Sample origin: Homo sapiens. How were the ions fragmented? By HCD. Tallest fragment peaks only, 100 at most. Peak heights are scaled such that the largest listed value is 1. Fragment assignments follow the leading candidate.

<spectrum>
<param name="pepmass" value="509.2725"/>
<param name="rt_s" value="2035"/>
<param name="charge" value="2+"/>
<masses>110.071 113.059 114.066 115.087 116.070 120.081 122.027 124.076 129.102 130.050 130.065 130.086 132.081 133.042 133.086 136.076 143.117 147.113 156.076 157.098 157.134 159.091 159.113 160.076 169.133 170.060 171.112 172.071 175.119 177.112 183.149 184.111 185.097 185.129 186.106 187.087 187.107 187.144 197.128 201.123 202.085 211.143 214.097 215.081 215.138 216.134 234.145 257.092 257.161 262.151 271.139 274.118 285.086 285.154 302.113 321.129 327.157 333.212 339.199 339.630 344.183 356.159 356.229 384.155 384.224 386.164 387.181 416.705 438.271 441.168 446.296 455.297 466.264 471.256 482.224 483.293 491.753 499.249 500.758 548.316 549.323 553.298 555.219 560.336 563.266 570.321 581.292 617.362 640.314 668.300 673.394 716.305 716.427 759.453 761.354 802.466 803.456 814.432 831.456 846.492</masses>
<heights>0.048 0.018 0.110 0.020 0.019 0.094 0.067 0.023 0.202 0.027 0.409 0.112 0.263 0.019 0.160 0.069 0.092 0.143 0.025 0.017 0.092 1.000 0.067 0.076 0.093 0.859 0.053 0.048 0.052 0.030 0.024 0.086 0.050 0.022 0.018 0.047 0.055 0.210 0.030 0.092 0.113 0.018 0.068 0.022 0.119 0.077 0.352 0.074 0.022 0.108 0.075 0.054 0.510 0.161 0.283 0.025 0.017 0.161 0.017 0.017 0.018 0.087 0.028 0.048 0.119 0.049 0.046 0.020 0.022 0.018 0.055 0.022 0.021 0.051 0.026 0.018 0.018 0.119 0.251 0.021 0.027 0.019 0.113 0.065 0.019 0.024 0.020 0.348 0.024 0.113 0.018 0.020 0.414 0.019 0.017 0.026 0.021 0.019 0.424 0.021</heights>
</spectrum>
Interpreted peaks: 147.11 (y1) | 234.15 (y2) | 333.21 (y3) | 446.30 (y4) | 560.34 (y5) | 617.36 (y6) | 716.43 (y7) | 831.46 (y8) | 302.11 (b2) | 129.10 (y1-H2O) | 130.09 (y1-NH3) | 216.13 (y2-H2O) | 215.14 (y4-NH3++) | 814.43 (y8-NH3) | 555.22 (b5-NH3) | 668.30 (b6-NH3) | 274.12 (a2) | 500.76 (p-NH3++) | 157.10 (internal VG) | 159.11 (internal VS-CO) | 172.07 (internal GN) | 187.11 (internal VS) | 271.14 (internal VGN) | 285.15 (internal GNL) | 384.22 (internal VGNL) | 386.16 (internal DVGN) | 159.09 (W immonium)
Rank 1: WDVGNLVSK, 99%
Modifications: none
Molecular formula: C46H72N12O14
Calculated monoisotopic mass: 1016.5291 Da
Error: +1.3 ppm
Intensity explained: 49%
Organism: Homo sapiens
Stretches of unproven order: none